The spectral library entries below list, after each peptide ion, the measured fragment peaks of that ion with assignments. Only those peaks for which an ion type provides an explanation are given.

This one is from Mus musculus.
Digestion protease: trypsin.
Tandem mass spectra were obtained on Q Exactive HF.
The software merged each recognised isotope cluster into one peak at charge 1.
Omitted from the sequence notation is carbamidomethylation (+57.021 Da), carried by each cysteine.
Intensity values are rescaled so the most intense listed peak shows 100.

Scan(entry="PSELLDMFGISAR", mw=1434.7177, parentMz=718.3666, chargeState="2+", mzs=np.array([102.055, 120.081, 157.097, 167.081, 171.113, 175.119, 185.092, 199.072, 215.138, 217.082, 243.133, 296.123, 312.156, 314.135, 330.166, 333.184, 399.223, 409.211, 427.216, 503.293, 650.363, 781.399, 896.419, 1009.509, 1122.592, 1251.621, 1338.651]), intensities=np.array([11, 41, 38, 37, 8, 22, 37, 7, 11, 17, 10, 66, 8, 72, 18, 8, 13, 11, 36, 30, 32, 76, 100, 42, 13, 11, 23]), label=["immonium E", "immonium F", "a2", "b2-H2O", "int(GI)", "y1", "b2", "int(SE-H2O)", "int(EL-CO)", "int(SE)", "int(EL)", "b3-H2O", "int(SEL-H2O)", "b3", "int(SEL)", "y3", "a4", "b4-H2O", "b4", "y5", "y6", "y7", "y8", "y9", "y10", "y11", "y12"])
Estimated confidence: 99%